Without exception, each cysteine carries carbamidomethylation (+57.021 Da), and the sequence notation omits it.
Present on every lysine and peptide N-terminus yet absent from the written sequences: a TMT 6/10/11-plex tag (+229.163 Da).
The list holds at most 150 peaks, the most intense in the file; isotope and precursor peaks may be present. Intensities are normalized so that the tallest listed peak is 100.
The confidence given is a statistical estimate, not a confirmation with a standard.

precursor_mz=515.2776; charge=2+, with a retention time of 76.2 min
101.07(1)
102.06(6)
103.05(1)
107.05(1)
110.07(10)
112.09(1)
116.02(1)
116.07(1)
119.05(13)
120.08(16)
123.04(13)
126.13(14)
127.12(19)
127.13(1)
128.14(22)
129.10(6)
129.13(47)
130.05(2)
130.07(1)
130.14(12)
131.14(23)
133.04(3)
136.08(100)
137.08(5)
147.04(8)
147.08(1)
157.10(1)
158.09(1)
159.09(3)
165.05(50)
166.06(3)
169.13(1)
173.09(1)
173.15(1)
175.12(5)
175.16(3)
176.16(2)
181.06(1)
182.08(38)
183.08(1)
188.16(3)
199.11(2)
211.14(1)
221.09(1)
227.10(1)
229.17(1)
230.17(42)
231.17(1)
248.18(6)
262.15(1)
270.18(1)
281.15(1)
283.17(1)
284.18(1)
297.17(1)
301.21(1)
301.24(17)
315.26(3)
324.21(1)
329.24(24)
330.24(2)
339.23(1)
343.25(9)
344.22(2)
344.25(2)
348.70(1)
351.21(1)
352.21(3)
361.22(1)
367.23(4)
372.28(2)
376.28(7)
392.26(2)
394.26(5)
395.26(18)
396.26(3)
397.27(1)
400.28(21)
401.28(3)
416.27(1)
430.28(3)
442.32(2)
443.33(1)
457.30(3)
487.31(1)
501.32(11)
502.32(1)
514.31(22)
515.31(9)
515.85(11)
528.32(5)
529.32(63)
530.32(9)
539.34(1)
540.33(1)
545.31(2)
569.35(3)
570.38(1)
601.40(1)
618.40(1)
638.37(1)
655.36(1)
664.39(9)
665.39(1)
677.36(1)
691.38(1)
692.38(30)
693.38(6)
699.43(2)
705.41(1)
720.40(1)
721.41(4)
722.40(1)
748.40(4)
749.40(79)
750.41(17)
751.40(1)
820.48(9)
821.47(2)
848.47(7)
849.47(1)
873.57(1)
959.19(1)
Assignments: 182.08 = y1, 281.15 = y2, 329.24 = b1, 400.28 = b2, 529.32 = b3, 692.38 = b4, 749.40 = b5, 848.47 = b6, 301.24 = a1, 372.28 = a2, 501.32 = a3, 664.39 = a4, 721.41 = a5, 820.48 = a6, 129.10 = GV-CO internal, 157.10 = GV internal, 221.09 = YG internal, 102.06 = imm(E), 136.08 = imm(Y), 230.17 = whole tag, 126.13 = tag reporter, 127.12 = tag reporter, 127.13 = tag reporter, 128.14 = tag reporter, 129.13 = tag reporter, 130.14 = tag reporter, 131.14 = tag reporter, 137.08 = imm(Y)+i, 183.08 = y1+i, 231.17 = whole tag+i, 330.24 = b1+i, 401.28 = b2+i, 530.32 = b3+i, 665.39 = a4+i, 693.38 = b4+i, 750.41 = b5+i, 849.47 = b6+i
Proposed peptide: VAEYGVY
ID confidence: almost certain
Mods: only the fixed ones; Formula: C46[13C]4H73N8[15N]O14; Calculated mass: 1028.5382 Da; Mass error: +2.4 ppm; Explained intensity: 68%; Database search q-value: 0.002

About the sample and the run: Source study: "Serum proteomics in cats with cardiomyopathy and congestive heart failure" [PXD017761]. The sample was prepared from Felis catus. Recorded for this sample: material: serum. Digestion was done with trypsin. Spectra were acquired on Q Exactive.